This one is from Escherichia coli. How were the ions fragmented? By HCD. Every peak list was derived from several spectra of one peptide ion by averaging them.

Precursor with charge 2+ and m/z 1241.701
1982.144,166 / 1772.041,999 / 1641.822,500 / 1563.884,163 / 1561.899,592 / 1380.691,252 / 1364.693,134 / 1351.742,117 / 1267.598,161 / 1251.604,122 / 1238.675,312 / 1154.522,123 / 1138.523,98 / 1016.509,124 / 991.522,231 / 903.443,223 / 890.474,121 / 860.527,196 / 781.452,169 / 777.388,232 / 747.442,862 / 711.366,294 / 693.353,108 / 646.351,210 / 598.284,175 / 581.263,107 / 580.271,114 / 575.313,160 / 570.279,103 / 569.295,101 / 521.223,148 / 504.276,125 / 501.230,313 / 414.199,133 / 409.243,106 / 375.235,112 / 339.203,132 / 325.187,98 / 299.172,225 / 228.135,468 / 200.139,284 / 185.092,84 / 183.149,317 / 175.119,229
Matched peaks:
409.243  y3+
747.442  y6+
860.527  y7+
1238.675  y10+
1561.899  y13+
781.452  y13++
1772.041  y15+
228.135  b2+
299.172  b3+
414.199  b4+
501.230  b5+
598.284  b6+
711.366  b7+
580.271  b6-H2O+
581.263  b6-NH3+
693.353  b7-H2O+
200.139  a2+
185.092  internal SP
339.203  internal PLQ
504.276  internal LQYV
Rank 1: NLADSPIPLPLISQYLPLQYVK [99%]
Mods: none | Explained intensity: 58% | Protein match: D-tagatose-1,6-bisphosphate aldolase subunit KbaZ (kbaZ, P0C8K0) | Protein positions: 373-394 | Order not fixed by the main ion series: N1-L2, P8-L9, P10-I12, S13-Y15, P17-Q19, Y20-K22